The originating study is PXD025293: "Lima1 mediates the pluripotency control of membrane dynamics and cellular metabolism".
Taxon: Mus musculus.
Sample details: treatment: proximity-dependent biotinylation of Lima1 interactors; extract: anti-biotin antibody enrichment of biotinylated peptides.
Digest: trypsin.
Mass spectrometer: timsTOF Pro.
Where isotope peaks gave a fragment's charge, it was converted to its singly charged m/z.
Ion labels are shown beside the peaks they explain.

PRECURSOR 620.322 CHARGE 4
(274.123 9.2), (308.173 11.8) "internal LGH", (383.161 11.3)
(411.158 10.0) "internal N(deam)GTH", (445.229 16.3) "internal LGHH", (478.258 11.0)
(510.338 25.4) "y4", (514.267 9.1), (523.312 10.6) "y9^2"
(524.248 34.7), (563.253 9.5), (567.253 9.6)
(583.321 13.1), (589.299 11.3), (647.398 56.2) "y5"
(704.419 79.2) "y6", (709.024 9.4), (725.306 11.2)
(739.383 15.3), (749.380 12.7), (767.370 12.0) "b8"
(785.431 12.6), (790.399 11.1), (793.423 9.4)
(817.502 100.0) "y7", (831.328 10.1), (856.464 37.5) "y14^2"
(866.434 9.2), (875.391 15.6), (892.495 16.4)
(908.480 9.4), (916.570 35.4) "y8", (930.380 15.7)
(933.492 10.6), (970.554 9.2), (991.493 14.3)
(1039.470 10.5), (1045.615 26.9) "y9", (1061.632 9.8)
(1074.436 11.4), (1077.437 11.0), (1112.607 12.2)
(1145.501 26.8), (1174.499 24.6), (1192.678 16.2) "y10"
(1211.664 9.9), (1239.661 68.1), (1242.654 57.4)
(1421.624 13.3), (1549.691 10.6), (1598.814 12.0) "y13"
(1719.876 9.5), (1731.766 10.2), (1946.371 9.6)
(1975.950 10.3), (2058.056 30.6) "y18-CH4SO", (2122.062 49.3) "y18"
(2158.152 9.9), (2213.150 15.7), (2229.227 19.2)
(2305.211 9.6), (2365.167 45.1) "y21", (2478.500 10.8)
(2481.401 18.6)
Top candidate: ISGVN(deam)GTHIC(cam)M(ox)VFEVLGHHLLK (85%); alternatively none of these (15%)
Modified residues: deamidation on N5, carbamidomethylation on C10 and oxidation on M11
Molecular formula: C110H176N30O31S2
Calculated monoisotopic mass: 2477.2559 Da
Cleavages seen: 11 of 21
Source protein: SRSF protein kinase 1 (Srpk1, O70551)
Neutral mass: 2477.259 Da